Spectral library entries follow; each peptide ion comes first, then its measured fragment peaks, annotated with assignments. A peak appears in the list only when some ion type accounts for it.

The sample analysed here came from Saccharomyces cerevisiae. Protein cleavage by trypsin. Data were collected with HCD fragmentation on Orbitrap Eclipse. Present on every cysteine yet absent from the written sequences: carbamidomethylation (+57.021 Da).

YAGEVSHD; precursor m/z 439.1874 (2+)
207.113; 100.00 "a(2)+"
235.106; 31.15 "b(2)+"
271.102; 50.99 "y(2)+"
358.134; 28.17 "y(3)+"
643.269; 80.99 "y(6)+"
714.309; 33.15 "y(7)+"
Match confidence: near certain

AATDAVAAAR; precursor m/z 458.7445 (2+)
155.080; 10.02 "internal AT-H2O"
173.091; 14.20 "internal AT"
175.117; 16.94 "y(1)+"
217.081; 18.35 "internal TD"
244.127; 9.89 "b(3)+"
270.108; 19.23 "internal ATD-H2O"
288.118; 26.93 "internal ATD"
317.192; 12.82 "y(3)+"
341.144; 11.10 "b(4)-H2O+"
359.154; 15.48 "b(4)+"
388.229; 100.00 "y(4)+"
414.216; 21.91 "y(9)-H2O++"
487.298; 77.93 "y(5)+"
558.334; 83.89 "y(6)+"
673.361; 61.33 "y(7)+"
774.407; 62.65 "y(8)+"
Match confidence: near certain

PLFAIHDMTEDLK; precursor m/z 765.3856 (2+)
183.148; 49.31 "a(2)+"
211.143; 54.15 "b(2)+"
253.093; 6.66 "internal HD"
260.196; 48.35 "y(2)+"
332.196; 8.57 "internal LFA"
358.212; 39.03 "b(3)+"
375.223; 9.19 "y(3)+"
401.253; 12.14 "a(4)+"
429.249; 63.26 "b(4)+"
494.724; 12.87 "y(8)++"
514.337; 8.43 "a(5)+"
542.332; 16.76 "b(5)+"
605.311; 7.52 "y(5)+"
635.792; 16.58 "b(11)++"
660.318; 42.15 "y(11)++"
679.392; 13.06 "b(6)+"
716.860; 12.15 "y(12)++"
736.353; 22.44 "y(6)+"
794.415; 11.49 "b(7)+"
851.381; 37.25 "y(7)+"
925.457; 7.29 "b(8)+"
988.439; 100.00 "y(8)+"
1101.524; 41.67 "y(9)+"
1155.542; 8.79 "b(10)+"
1172.561; 40.83 "y(10)+"
1270.575; 48.41 "b(11)+"
1319.627; 41.85 "y(11)+"
1383.656; 14.63 "b(12)+"
Match confidence: near certain

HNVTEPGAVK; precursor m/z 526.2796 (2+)
235.081; 15.33 "b(2)-NH3+"
246.181; 25.81 "y(2)+"
252.108; 79.34 "b(2)+"
325.187; 18.68 "internal PGAV"
333.167; 18.48 "b(3)-H2O+"
351.175; 23.79 "b(3)+"
471.291; 86.29 "y(5)+"
517.277; 40.04 "precursor-H2O++"
517.770; 25.49 "precursor-NH3++"
581.266; 38.65 "b(5)+"
701.382; 35.21 "y(7)+"
735.337; 12.08 "b(7)+"
788.374; 11.29 "b(8)-H2O+"
800.450; 75.22 "y(8)+"
806.379; 56.24 "b(8)+"
897.462; 12.45 "y(9)-NH3+"
905.445; 24.75 "b(9)+"
914.488; 100.00 "y(9)+"
Match confidence: near certain

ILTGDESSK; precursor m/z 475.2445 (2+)
199.179; 37.77 "a(2)+"
227.174; 10.22 "b(2)+"
234.144; 3.66 "y(2)+"
321.175; 6.27 "y(3)+"
409.694; 8.29 "y(8)-H2O++"
450.220; 4.72 "y(4)+"
466.236; 9.66 "precursor-H2O++"
622.265; 14.32 "y(6)+"
705.307; 5.68 "y(7)-H2O+"
723.313; 100.00 "y(7)+"
818.390; 8.18 "y(8)-H2O+"
836.398; 20.65 "y(8)+"
Match confidence: near certain